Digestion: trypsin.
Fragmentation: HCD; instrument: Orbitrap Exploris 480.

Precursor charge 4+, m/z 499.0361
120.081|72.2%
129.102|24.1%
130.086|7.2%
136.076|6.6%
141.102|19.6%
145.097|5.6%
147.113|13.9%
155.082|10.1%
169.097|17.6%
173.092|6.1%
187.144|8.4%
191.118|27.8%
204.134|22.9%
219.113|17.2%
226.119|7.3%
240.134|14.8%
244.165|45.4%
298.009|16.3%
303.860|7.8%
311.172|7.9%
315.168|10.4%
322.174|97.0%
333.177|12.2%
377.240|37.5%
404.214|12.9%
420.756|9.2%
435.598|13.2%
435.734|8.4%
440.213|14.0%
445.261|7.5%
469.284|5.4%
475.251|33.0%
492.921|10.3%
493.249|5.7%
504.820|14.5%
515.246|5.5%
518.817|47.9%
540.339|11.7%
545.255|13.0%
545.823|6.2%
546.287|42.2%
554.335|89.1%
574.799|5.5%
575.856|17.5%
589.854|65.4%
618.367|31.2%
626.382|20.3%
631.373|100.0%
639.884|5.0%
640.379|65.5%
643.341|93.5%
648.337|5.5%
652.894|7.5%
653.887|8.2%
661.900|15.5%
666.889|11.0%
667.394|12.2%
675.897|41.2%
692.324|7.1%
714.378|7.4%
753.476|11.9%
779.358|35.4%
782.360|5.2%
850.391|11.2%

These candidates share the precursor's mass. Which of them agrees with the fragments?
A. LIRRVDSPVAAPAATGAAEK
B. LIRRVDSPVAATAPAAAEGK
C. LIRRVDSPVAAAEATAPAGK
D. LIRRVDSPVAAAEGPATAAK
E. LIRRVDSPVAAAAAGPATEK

B, that is, LIRRVDSPVAATAPAAAEGK. Per candidate, the matched b and y ions number 9 for A, 18 for B, 9 for C, 9 for D and 8 for E.

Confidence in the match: 99%
Annotated peaks:
- 129.102: y1-18
- 130.086: y1-17
- 141.102: int. AP-28
- 145.097: int. AT-28
- 147.113: y1
- 155.082: int. AT-18
- 169.097: int. AP
- 173.092: int. AT
- 204.134: y2
- 240.134: int. APA
- 311.172: int. APAA
- 315.168: y3-18
- 322.174: y7^2
- 333.177: y3
- 377.240: b6^2
- 404.214: y4
- 420.756: b7^2
- 440.213: int. PAAAE
- 469.284: b8^2
- 475.251: y5
- 518.817: b9^2
- 545.823: b10-17^2
- 546.287: y6
- 554.335: b10^2
- 589.854: b11^2
- 631.373: b12-18^2
- 640.379: b12^2
- 643.341: y7
- 666.889: b13-18^2
- 667.394: b13-18^2+i
- 675.897: b13^2
- 714.378: y8
- 753.476: b6